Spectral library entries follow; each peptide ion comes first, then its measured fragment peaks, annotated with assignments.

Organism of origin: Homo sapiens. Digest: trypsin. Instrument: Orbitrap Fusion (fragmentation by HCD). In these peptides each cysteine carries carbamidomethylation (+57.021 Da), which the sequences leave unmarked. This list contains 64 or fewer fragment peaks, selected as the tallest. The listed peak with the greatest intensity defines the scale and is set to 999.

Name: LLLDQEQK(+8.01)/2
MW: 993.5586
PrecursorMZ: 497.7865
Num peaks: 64
120.08 164
125.74 52
127.09 57
129.10 108
134.03 44
135.88 46
136.08 143
137.10 188
137.12 353 y1-H2O
143.07 70
143.08 71
143.12 73
143.15 65
143.66 44
146.38 48
152.31 50
155.13 329 y1
172.11 160
182.08 90
183.15 66
199.18 914 a2
201.12 86
203.07 166
210.03 227
217.14 446
227.18 281 b2
229.12 77
242.15 80
248.15 78
258.11 79
266.16 374 y2-NH3
283.19 111 y2
284.17 104
295.17 200
316.15 95
341.22 107
357.18 112 internal-LDQ
373.14 99 internal-DQE
373.19 78
376.85 65
381.22 465
394.22 125 y3-H2O
422.31 81
438.27 213
450.31 216
492.25 67
523.26 87 y4-NH3
540.29 211 y4
569.38 180
597.37 753
622.37 111
655.32 496 y5
682.47 301
710.46 349
711.46 103
732.41 95
733.40 179
750.43 209
767.40 75
768.41 999 y6
811.50 210
839.50 348
881.49 274 y7
882.48 97
Confidence: 0.99